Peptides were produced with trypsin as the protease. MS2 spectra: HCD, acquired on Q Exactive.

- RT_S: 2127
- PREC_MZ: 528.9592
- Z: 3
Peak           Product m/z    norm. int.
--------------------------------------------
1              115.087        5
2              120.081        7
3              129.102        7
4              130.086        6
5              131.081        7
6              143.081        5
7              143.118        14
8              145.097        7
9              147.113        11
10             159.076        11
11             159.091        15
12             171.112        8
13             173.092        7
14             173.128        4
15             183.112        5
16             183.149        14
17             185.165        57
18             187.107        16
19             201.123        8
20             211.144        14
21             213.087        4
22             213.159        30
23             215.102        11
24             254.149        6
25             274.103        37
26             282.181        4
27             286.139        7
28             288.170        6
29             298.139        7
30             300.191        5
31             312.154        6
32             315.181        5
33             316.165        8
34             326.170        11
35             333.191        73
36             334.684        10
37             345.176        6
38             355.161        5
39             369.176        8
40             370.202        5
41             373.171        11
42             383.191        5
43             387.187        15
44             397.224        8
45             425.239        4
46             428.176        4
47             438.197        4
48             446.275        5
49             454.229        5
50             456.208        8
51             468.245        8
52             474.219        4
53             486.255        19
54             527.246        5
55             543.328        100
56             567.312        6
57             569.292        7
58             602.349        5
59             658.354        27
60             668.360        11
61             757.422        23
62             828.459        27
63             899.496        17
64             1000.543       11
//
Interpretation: VLSADVTAAVDPIWK (prob. 0.99)
Formula: C73H117N17O22; Calculated mass: 1583.8559 Da; Intensity explained: 81%; Species: Coprothermobacter proteolyticus; Observed mass: 1583.856 Da; Residues the ladder does not order: V1-L2, A4-D5, A8-V10
Peak annotations: 115.087 (AA-CO internal), 129.102 (y1-H2O), 130.086 (y1-NH3), 131.081 (SA-CO internal), 143.081 (AA internal), 143.118 (AV-CO internal), 145.097 (TA-CO internal), 147.113 (y1), 159.076 (SA internal), 159.091 (immonium W), 171.112 (AV internal), 173.092 (TA internal), 173.128 (LS-CO internal), 183.112 (LS-H2O internal), 183.149 (PI-CO internal), 185.165 (a2), 187.107 (DV-CO internal), 201.123 (LS internal), 211.144 (PI internal), 213.087 (DP internal), 213.159 (b2), 215.102 (DV internal), 274.103 (SAD internal), 282.181 (b3-H2O), 286.139 (ADV internal), 300.191 (b3), 312.154 (VDP internal), 315.181 (y2-H2O), 316.165 (y2-NH3), 326.170 (DPI internal), 333.191 (y2), 373.171 (SADV internal), 383.191 (AVDP internal), 387.187 (LSAD internal), 397.224 (PIW internal), 425.239 (VDPI internal), 446.275 (y3), 468.245 (b5-H2O), 486.255 (b5), 543.328 (y4), 567.312 (b6-H2O), 658.354 (y5), 668.360 (b7-H2O), 899.496 (y8), 1000.543 (y9)